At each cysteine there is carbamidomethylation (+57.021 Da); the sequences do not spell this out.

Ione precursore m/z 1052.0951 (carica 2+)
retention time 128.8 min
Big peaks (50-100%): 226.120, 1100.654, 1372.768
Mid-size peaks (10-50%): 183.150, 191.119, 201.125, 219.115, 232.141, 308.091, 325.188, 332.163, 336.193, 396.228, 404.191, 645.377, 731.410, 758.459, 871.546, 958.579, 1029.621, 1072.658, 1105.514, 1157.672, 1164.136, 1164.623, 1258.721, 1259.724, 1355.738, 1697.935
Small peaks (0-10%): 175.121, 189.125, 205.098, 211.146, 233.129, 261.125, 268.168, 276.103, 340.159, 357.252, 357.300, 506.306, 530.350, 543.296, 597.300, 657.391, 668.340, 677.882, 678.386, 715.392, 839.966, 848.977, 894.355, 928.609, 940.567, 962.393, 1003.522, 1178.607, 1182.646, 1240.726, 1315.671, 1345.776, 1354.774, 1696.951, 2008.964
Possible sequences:
#1 RLFLDLLSAAGTNPQVAFGL, probability 0.99
Modified residues: none
Molecular formula: C97H155N25O27
Calculated mass: 2102.1524 Da
Precursor mass error: +11.0 ppm
Share of listed intensity explained: 69%
Cleavages seen: 14 of 19
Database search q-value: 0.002
Protein match: Hemelipoglycoprotein, putative (IscW_ISCW021709, B7Q406)
Position in protein: 385-404
Protein's organism: Ixodes scapularis
Cleavage: one end was not made by the enzyme
Stretches of unproven order: R1-L4, P14-Q15, G19-L20
Assignments:
m/z 189.125: y2
m/z 191.119: int(AF-CO)
m/z 201.125: int(LS)
m/z 205.098: int(FG)
m/z 219.115: int(AF)
m/z 226.120: int(PQ)
m/z 325.188: int(PQV)
m/z 336.193: y3
m/z 396.228: int(PQVA)
m/z 506.306: y5
m/z 530.350: b4
m/z 543.296: int(PQVAF)
m/z 645.377: b5
m/z 677.882: b13-H2O++
m/z 678.386: b13-H2O++ M+1
m/z 731.410: y7
m/z 758.459: b6
m/z 839.966: b16-H2O++
m/z 848.977: b16++
m/z 871.546: b7
m/z 940.567: b8-H2O
m/z 958.579: b8
m/z 1003.522: y10
m/z 1029.621: b9
m/z 1072.658: a10
m/z 1100.654: b10
m/z 1157.672: b11
m/z 1240.726: b12-H2O
m/z 1258.721: b12
m/z 1259.724: b12 M+1
m/z 1354.774: b13-H2O
m/z 1355.738: b13-NH3
m/z 1372.768: b13
m/z 1696.951: b16

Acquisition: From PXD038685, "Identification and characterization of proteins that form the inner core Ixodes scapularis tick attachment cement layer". Species in the dataset: Ixodes scapularis and Oryctolagus cuniculus. Sample conditions: extract: urea protein extract, trypsin digest. Proteins were cut into peptides with trypsin. Spectra were acquired on Q Exactive HF.